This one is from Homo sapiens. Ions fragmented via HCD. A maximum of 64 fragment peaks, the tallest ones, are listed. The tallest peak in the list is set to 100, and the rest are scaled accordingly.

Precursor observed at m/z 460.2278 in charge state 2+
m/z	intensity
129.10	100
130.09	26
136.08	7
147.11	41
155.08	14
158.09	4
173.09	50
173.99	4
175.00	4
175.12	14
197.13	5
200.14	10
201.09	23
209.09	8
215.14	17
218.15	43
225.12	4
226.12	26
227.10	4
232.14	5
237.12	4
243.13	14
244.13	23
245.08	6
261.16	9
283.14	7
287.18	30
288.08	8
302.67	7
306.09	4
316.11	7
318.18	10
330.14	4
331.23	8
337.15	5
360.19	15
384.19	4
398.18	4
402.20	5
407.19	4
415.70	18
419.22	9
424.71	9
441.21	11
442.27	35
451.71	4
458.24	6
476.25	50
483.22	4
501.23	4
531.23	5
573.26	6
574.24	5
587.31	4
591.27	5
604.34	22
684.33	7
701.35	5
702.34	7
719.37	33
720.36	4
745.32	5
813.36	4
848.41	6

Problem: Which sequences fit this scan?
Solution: AEDKGTGNK
P(correct): 0.99
Other candidates: n/a

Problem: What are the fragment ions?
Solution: 147.11 -> y1; 261.16 -> y2; 318.18 -> y3; 419.22 -> y4; 476.25 -> y5; 604.34 -> y6; 302.67 -> y6++; 719.37 -> y7; 360.19 -> y7++; 848.41 -> y8; 424.71 -> y8++; 201.09 -> b2; 316.11 -> b3; 501.23 -> b5; 129.10 -> y1-H2O; 130.09 -> y1-NH3; 244.13 -> y2-NH3; 402.20 -> y4-NH3; 458.24 -> y5-H2O; 587.31 -> y6-NH3; 702.34 -> y7-NH3; 415.70 -> y8-H2O++; 483.22 -> b5-H2O; 173.09 -> a2; 451.71 -> prec-NH3++; 245.08 -> int(ED); 330.14 -> int(GTGN)